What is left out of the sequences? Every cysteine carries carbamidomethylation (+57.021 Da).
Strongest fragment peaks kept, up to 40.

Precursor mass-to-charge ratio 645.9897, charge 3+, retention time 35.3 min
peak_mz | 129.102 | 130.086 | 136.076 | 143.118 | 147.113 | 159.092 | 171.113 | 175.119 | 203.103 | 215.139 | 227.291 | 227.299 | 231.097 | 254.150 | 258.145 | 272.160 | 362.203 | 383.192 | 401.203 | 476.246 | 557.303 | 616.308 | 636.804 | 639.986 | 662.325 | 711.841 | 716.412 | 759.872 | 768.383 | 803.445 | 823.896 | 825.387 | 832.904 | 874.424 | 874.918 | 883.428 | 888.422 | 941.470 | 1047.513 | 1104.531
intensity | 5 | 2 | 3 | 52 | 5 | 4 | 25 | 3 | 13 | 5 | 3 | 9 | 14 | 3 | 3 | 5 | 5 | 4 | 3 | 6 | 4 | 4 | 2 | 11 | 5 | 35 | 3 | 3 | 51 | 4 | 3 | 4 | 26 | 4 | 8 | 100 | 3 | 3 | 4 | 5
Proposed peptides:
  AVTELGRP(+15.99)AAEYWNSQK	moderate
Fragment ions:
- y1-H2O, 129.102
- y1-NH3, 130.086
- Y immonium, 136.076
- a2, 143.118
- y1, 147.113
- W immonium, 159.092
- b2, 171.113
- TE-CO internal, 203.103
- TE internal, 231.097
- b3-H2O, 254.150
- y2-NH3, 258.145
- b3, 272.160
- y3, 362.203
- b4-H2O, 383.192
- b4, 401.203
- y4, 476.246
- precursor-H2O+++, 639.986
- y5, 662.325
- y12++, 711.841
- y13-NH3++, 759.872
- y13++, 768.383
- y14-H2O++, 823.896
- y6, 825.387
- y14++, 832.904
- y15-H2O++, 874.424
- y15-NH3++, 874.918
- y15++, 883.428

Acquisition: Species: Homo sapiens. Peptides were generated by digestion with trypsin. Mass spectrometer Orbitrap Exploris 480, fragmentation HCD.